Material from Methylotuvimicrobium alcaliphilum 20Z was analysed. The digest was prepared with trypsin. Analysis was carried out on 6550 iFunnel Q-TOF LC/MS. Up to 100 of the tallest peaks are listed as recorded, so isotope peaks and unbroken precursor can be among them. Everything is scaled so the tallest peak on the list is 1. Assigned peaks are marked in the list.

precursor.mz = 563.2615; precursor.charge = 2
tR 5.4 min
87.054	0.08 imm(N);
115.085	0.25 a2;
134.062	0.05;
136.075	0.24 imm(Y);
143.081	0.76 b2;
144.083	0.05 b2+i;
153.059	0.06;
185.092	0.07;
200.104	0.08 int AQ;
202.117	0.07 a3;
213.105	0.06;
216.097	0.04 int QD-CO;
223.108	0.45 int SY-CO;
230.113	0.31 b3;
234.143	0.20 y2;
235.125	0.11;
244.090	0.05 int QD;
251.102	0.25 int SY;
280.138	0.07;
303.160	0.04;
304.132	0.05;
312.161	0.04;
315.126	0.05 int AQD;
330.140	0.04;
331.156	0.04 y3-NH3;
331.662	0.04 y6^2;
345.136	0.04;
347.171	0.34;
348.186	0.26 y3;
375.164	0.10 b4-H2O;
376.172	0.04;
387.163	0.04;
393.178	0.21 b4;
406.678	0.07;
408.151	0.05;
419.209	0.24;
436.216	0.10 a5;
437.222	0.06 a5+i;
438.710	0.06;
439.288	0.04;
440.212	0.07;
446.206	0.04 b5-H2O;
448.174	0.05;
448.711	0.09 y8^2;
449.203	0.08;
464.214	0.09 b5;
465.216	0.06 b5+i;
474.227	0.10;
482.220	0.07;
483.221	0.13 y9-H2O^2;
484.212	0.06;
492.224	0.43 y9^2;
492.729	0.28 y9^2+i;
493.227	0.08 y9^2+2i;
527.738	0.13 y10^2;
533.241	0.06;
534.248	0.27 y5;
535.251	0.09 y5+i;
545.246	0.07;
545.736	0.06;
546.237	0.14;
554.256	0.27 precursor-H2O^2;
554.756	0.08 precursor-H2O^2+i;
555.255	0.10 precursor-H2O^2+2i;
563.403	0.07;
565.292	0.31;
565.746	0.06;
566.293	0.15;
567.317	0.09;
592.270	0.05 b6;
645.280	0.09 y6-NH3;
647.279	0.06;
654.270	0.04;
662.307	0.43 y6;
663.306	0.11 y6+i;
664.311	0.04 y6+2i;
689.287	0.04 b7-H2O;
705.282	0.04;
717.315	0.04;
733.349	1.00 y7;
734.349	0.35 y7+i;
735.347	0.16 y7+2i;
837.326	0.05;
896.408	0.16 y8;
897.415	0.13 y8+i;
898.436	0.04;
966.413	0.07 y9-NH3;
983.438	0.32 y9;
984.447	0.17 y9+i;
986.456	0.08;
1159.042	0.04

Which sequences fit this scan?
AASYAQDANSK (confident, 99%)

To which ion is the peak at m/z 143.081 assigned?
mz=143.081; ion=b2; description=the first 2 residues (AA), charge 1+

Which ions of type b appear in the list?
b2, b3, b4, b5 and b6.

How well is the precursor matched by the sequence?
m/z (calc) = 563.2622; error = -1.2 ppm.